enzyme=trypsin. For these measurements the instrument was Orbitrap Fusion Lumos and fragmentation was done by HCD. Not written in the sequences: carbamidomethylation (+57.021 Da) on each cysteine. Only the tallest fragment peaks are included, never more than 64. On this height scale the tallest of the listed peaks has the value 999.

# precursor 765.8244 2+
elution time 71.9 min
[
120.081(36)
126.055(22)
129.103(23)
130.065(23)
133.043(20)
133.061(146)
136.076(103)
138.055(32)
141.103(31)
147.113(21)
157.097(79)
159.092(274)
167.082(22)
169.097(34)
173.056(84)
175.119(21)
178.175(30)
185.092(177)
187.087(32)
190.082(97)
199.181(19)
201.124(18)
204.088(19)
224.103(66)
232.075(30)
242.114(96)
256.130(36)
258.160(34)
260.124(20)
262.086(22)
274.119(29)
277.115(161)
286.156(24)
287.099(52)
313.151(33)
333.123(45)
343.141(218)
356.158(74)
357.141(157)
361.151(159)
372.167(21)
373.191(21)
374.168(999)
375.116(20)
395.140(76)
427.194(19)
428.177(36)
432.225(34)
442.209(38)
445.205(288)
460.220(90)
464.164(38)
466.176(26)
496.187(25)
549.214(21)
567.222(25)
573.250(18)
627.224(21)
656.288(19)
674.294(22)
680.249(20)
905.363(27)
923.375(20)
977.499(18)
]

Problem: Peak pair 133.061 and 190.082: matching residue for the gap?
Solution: For a gap of 57.021, the match is glycine (G), with residue mass 57.021.

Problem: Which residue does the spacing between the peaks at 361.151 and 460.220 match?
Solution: The difference is 99.069, which corresponds to valine (V), residue mass 99.068.

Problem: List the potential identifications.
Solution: SSWVMTCAYAPSGN
Conf.: high, 99%
Other contenders: nothing close

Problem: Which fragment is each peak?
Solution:
133.061	y1 +N
190.082	y2 +G
277.115	y3 +S
374.168	y4 +P
445.205	y5 +A
361.151	b3 +SSW
460.220	b4 +V
923.375	b8
173.056	y2-NH3
356.158	y4-H2O
357.141	y4-NH3
427.194	y5-H2O
428.177	y5-NH3
343.141	b3-H2O
442.209	b4-H2O
573.250	b5-H2O
674.294	b6-H2O
905.363	b8-H2O
432.225	a4
141.103	int AP-CO
157.097	int PS-CO
167.082	int PS-H2O
169.097	int AP
185.092	int PS
224.103	int PSG-H2O
232.075	int CA
242.114	int PSG
256.130	int APS
258.160	int WV-CO
262.086	int TC
274.119	int SW
286.156	int WV
313.151	int APSG
333.123	int TCA
395.140	int CAY
464.164	int MTCA
466.176	int CAYA
496.187	int TCAY
133.043	imm C(cam)
136.076	imm Y
159.092	imm W

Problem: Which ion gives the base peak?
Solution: m/z 374.168 represents y4, namely the last 4 residues (PSGN), charge 1+.

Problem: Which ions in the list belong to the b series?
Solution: b3, b4 and b8.

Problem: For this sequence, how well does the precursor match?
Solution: The deviation from the calculated m/z of 765.8212 is +4.1 ppm.